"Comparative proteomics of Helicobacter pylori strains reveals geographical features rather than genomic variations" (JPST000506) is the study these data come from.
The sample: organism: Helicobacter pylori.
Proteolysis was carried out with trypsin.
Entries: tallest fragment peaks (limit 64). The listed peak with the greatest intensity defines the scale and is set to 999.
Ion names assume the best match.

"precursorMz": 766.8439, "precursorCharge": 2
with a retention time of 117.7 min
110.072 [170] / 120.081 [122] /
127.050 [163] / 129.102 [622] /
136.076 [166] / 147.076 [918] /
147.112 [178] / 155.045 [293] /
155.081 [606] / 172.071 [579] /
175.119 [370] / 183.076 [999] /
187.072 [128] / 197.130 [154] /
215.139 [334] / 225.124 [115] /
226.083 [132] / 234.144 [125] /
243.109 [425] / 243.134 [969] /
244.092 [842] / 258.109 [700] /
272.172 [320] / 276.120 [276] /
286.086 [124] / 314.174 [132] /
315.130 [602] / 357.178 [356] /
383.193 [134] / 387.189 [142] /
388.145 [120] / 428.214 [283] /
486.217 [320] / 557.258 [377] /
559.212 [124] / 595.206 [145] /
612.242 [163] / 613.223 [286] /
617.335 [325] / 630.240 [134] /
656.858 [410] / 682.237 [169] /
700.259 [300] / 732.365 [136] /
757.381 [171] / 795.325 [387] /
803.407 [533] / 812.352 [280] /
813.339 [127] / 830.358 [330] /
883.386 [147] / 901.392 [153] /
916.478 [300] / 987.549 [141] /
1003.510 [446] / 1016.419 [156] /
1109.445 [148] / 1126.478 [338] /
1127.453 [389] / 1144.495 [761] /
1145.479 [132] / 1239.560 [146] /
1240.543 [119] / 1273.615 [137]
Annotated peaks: 147.076 y2, 276.120 y3, 172.071 b2, 243.109 b3, 559.212 b6, 630.240 b7, 830.358 b9, 901.392 b10, 1016.419 b11, 1144.495 b12, 258.109 y3-H2O, 155.045 b2-NH3, 226.083 b3-NH3, 612.242 b7-H2O, 613.223 b7-NH3, 700.259 b8-NH3, 812.352 b9-H2O, 813.339 b9-NH3, 883.386 b10-H2O, 1126.478 b12-H2O, 1127.453 b12-NH3, 1239.560 b13-H2O, 1240.543 b13-NH3, 315.130 int(ADQ), 357.178 int(DQI), 387.189 int(DASL), 388.145 int(ASND), 428.214 int(LADQ), 486.217 int(DQIE)
Top hit: GNASNDASLADQIEAG (near certain)
Molecular formula: C60H97N19O28
Theoretical neutral mass: 1531.6750 Da
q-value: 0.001
Source protein: Urease subunit beta (ureB, P69996)
Residues: 199-214
Cleavage: one end was not made by the enzyme